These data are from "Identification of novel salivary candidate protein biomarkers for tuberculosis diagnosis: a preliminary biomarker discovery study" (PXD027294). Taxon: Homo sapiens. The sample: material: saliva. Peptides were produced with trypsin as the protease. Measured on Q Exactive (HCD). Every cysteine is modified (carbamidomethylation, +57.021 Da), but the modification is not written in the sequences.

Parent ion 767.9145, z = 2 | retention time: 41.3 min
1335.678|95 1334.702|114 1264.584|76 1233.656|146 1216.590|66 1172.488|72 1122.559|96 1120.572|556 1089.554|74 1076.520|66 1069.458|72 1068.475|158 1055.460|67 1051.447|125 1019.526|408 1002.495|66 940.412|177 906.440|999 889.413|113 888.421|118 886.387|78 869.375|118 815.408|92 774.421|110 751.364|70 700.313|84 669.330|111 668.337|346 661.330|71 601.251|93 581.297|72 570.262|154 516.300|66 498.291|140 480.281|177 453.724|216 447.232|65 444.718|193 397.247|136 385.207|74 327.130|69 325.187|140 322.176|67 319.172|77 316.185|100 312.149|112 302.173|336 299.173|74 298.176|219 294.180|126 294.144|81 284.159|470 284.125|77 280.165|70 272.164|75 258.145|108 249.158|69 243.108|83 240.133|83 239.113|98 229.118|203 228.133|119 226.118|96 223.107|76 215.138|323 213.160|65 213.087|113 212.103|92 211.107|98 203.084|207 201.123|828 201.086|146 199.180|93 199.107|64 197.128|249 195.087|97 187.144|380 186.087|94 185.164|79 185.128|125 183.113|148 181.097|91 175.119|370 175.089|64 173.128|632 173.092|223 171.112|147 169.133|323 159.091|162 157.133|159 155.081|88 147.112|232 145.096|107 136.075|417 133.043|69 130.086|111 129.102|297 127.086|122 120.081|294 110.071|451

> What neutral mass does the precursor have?
1533.814 Da, calculated as (m/z − 1.00728) × 2.

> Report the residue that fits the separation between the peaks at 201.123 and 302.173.
With a residue mass of 101.048, threonine (T) matches the gap of 101.050.

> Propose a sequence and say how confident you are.
#1 SLTLTIHTSYVGSR: 0.99

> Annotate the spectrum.
175.119 y1, 319.172 y3, 668.337 y6, 906.440 y8, 453.724 y8^2, 1019.526 y9, 1120.572 y10, 1233.656 y11, 1334.702 y12, 201.123 b2, 302.173 b3, 516.300 b5, 889.413 y8-17, 444.718 y8-18^2, 1002.495 y9-17, 183.113 b2-18, 284.159 b3-18, 397.247 b4-18, 498.291 b5-18, 173.128 a2, 187.144 internal-LT-28, 197.128 internal-LT-18, 215.138 internal-LT, 239.113 internal-HT, 298.176 internal-TLT-18, 316.185 internal-TLT, 110.071 Imm-H, 136.075 Imm-Y

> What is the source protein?
Alpha-2-macroglobulin-like protein 1 (A2ML1, A8K2U0), residues 1346 to 1359.

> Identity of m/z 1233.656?
The ion observed at m/z 1233.656 is y11. It represents the last 11 residues (LTIHTSYVGSR), charge 1+.